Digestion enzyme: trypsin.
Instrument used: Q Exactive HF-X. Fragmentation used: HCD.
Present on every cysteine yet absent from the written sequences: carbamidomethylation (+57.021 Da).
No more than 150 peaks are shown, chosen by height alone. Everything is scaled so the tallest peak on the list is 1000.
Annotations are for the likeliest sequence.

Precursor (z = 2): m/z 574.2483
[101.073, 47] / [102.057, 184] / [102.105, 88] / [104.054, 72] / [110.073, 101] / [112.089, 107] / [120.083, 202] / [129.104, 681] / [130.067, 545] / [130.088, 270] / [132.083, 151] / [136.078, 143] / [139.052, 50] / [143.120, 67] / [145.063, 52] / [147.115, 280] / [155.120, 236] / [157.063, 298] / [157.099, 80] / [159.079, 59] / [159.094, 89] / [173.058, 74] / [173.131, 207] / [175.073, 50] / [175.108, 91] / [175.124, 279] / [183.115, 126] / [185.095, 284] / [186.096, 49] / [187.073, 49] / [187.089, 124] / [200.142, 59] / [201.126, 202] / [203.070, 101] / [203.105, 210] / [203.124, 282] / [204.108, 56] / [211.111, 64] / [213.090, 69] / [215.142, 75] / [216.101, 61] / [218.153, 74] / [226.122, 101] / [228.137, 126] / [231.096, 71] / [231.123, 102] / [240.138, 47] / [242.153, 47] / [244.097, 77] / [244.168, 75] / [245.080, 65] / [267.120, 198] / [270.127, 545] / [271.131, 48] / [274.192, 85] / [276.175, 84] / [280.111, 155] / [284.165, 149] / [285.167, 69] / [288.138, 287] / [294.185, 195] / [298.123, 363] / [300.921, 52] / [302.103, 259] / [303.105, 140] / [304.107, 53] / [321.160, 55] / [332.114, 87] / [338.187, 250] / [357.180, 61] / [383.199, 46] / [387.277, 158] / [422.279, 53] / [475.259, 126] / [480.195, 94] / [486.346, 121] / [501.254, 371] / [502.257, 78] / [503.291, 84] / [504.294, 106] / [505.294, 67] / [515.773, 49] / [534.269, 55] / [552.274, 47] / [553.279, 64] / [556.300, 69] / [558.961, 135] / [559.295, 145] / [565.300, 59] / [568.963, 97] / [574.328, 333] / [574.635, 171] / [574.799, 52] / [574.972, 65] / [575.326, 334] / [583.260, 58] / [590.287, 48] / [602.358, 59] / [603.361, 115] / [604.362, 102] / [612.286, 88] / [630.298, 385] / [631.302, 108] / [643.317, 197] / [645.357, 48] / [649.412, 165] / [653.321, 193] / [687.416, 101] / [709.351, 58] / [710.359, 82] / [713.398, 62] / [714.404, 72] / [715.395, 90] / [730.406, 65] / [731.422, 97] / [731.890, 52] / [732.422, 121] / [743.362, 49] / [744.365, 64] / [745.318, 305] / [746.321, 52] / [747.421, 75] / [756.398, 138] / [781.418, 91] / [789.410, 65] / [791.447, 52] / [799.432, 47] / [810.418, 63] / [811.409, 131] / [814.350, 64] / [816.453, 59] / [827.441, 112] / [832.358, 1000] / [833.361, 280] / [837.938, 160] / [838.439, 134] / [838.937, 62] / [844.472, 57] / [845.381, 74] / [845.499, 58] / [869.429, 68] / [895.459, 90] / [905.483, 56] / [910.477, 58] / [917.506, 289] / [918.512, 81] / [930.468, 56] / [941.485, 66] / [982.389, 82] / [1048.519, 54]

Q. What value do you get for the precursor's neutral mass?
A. With 1.00728 as the proton mass, (m/z − 1.00728) × 2 = 1146.482 Da.

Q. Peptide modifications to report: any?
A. No, none.

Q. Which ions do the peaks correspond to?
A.
175.124,y1 +R
338.187,y2 +Y
501.254,y3 +Y
630.298,y4 +E
745.318,y5 +D
832.358,y6 +S
321.160,y2-NH3
612.286,y4-H2O
814.350,y6-H2O
298.123,b2-H2O
102.057,a1
288.138,a2
332.114,internal SDE
112.089,Imm-R-NH3
136.078,Imm-Y
159.094,Imm-W
502.257,y3 13C
631.302,y4 13C
746.321,y5 13C
833.361,y6 13C

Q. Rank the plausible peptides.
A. EWSDEYYR
Estimated confidence: near certain
Likely also present: VMTELVSGSPK [z=2] - y1 147.115, y2 244.168, y5 475.259, y6 574.328, y7 687.416, y8 816.453, y9 917.506